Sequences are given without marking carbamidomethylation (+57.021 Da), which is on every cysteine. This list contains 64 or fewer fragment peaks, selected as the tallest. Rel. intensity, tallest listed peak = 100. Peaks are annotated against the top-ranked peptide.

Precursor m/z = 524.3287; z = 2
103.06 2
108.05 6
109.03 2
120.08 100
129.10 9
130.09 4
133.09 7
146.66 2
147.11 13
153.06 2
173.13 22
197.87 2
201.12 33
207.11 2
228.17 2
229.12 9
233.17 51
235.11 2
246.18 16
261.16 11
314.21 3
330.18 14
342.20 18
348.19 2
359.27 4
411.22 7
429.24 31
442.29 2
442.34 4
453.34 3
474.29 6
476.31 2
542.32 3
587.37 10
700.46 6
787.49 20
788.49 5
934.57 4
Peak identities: 147.11 (y(1)); 246.18 (y(2)); 359.27 (y(3)); 474.29 (y(4)); 587.37 (y(5)); 700.46 (y(6)); 787.49 (y(7)); 934.57 (y(8)); 261.16 (b(2)); 348.19 (b(3)); 129.10 (y(1)-H2O); 130.09 (y(1)-NH3); 228.17 (y(2)-H2O); 330.18 (b(3)-H2O); 233.17 (a(2)); 173.13 (internal-SI-CO); 201.12 (internal-SI); 207.11 (internal-FS-CO); 229.12 (internal-LD); 235.11 (internal-FS); 314.21 (internal-SIL); 342.20 (internal-ILD); 429.24 (internal-SILD); 120.08 (Imm-F)
Peptide matches:
* IFSILDIVK (99%)
Formula: C51H86N10O13
Precursor mass error: +5.0 ppm
Matched intensity: 89%
Bond coverage: 8 of 8
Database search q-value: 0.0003
Protein match: SSD domain-containing protein (HMPREF9195_01900, A0AA87NPR9)
Residues: 525-533

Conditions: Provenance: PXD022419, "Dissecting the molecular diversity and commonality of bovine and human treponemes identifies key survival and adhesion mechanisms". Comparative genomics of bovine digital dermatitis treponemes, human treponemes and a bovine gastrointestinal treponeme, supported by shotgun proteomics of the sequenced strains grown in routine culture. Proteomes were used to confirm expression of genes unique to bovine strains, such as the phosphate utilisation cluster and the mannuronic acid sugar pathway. Sample details: material: cell pellet. Digestion of the proteins employed trypsin. Which instrument? Q Exactive.